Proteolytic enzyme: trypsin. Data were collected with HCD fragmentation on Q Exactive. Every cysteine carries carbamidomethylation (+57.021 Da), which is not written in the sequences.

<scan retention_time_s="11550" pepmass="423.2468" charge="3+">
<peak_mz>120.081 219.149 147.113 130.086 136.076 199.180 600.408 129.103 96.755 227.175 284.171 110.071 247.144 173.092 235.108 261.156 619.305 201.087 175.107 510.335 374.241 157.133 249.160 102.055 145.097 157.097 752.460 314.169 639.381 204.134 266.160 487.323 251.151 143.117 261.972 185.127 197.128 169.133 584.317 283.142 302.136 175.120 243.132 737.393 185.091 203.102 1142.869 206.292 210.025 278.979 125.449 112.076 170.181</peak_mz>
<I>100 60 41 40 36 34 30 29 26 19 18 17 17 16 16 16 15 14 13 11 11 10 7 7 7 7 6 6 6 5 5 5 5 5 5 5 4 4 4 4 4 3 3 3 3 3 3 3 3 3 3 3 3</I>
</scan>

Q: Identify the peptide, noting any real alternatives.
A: TTAELLEIIHK
Confidence in the match: 0.99

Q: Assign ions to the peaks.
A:
102.055  E immonium
110.071  H immonium
129.103  y1-H2O
130.086  y1-NH3
147.113  y1
175.107  a2
185.091  b2-H2O
203.102  b2
266.160  y2-H2O
284.171  y2
302.136  internal TAE
314.169  internal AEL
510.335  y4
639.381  y5
752.460  y6

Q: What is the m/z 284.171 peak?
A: m/z 284.171 is assigned as y2, that is, the last 2 residues (HK), charge 1+.